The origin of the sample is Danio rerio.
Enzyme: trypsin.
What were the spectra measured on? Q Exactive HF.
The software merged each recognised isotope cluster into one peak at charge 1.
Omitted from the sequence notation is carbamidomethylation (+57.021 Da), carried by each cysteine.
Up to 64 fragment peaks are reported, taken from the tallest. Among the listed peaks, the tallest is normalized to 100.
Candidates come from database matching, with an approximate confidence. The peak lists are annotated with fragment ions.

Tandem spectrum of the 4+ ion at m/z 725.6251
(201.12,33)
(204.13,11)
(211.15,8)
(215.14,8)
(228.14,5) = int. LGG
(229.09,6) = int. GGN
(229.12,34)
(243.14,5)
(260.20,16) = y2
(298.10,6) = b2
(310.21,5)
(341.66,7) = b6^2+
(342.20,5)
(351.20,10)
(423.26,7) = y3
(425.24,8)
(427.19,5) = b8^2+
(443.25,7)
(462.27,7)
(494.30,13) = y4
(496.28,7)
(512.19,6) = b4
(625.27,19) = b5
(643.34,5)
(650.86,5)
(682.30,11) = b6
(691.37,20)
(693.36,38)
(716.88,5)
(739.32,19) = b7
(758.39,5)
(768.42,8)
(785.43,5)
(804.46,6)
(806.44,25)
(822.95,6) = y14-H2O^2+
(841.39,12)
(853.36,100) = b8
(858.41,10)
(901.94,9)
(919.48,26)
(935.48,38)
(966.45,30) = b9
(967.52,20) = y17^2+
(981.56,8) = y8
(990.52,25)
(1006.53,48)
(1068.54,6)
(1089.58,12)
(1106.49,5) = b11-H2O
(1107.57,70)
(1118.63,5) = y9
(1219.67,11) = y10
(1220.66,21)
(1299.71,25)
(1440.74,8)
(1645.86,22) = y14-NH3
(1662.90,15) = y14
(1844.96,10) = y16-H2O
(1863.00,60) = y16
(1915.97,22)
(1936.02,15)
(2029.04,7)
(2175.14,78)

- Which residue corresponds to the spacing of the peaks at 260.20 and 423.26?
  A residue mass of 163.06, that of tyrosine (Y), matches the observed gap of 163.06.

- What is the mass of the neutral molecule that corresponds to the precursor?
  With 1.00728 as the proton mass, (m/z − 1.00728) × 4 = 2898.471 Da.

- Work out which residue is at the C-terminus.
  K, that is, lysine.

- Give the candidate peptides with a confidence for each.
  HCVDLGGNLASIQSDITHNFLIAYLK
Match probability: 99%